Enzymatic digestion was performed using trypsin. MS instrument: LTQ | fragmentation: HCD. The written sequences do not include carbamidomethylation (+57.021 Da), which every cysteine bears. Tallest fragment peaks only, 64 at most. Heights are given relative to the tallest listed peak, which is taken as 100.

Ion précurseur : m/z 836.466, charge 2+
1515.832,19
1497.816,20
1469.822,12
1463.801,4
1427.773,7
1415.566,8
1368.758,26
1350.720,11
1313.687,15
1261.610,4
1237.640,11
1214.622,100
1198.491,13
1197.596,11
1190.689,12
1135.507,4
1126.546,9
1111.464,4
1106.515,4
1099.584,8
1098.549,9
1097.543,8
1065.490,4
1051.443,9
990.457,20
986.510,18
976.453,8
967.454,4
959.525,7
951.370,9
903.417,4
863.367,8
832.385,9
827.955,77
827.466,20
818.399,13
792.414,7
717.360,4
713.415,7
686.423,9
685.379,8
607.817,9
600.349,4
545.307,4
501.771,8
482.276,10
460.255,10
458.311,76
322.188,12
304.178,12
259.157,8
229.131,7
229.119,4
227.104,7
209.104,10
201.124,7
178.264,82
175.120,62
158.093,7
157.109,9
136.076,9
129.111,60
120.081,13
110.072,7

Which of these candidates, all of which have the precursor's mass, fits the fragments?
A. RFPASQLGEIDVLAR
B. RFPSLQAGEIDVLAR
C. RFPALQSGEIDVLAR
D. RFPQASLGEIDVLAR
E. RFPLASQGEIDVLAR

Choice C, RFPALQSGEIDVLAR. The number of matched b and y ions is 12 for A, 12 for B, 14 for C, 12 for D and 12 for E.

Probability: 99%
Assigned peaks: 175.12 = y1, 458.31 = y4, 686.42 = y6, 959.53 = y9, 1368.76 = y13, 1515.83 = y14, 304.18 = b2, 713.42 = b6, 986.51 = b9, 1099.58 = b10, 1214.62 = b11, 607.82 = b11^2, 1313.69 = b12, 1497.82 = b14, 157.11 = y1-H2O, 158.09 = y1-NH3, 229.13 = y2-NH3, 1197.60 = b11-NH3, 1469.82 = a14, 827.47 = parent-H2O^2, 827.96 = parent-NH3^2, 201.12 = int ID-CO, 229.12 = int ID, 120.08 = imm F